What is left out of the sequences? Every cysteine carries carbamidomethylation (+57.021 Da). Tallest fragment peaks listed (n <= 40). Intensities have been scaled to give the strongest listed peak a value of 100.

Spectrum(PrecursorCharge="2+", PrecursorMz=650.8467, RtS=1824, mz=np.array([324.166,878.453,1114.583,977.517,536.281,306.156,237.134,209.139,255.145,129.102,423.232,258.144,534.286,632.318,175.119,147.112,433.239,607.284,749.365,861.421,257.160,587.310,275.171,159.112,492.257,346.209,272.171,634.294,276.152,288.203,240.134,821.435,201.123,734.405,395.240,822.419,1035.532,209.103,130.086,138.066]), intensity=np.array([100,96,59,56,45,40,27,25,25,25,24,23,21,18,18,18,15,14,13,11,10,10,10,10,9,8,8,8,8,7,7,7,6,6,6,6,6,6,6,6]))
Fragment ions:
- b3, 324.166
- y9, 878.453
- y11, 1114.583
- y10, 977.517
- b3-H2O, 306.156
- internal-VH, 237.134
- internal-VH-CO, 209.139
- y1-H2O, 129.102
- b4, 423.232
- y2-NH3, 258.144
- y5, 534.286
- y1, 147.112
- y4, 433.239
- y9-NH3, 861.421
- y2-H2O, 257.160
- y2, 275.171
- a2, 159.112
- y3, 346.209
- y8, 821.435
- internal-TV, 201.123
- y7, 734.405
- a4, 395.240
- y1-NH3, 130.086
Interpretation: SVHVGSTVTSAQK (99%)
Elemental formula: C54H93N17O20 | Precursor mass error: +0.4 ppm | Share of listed intensity explained: 74% | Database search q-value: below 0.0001 | From protein: Cilia- and flagella-associated protein 52 (g.14670, A0A1B6GZ07)

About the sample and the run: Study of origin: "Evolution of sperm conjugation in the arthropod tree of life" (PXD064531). Recorded for this sample: organism: Cuerna striata; material: spermatostyles (pooled from several males); extract: SDS-PAGE gel slice, in-gel tryptic digest; fraction: gel slice 2. The protease here was trypsin. Acquired on Orbitrap Fusion Lumos.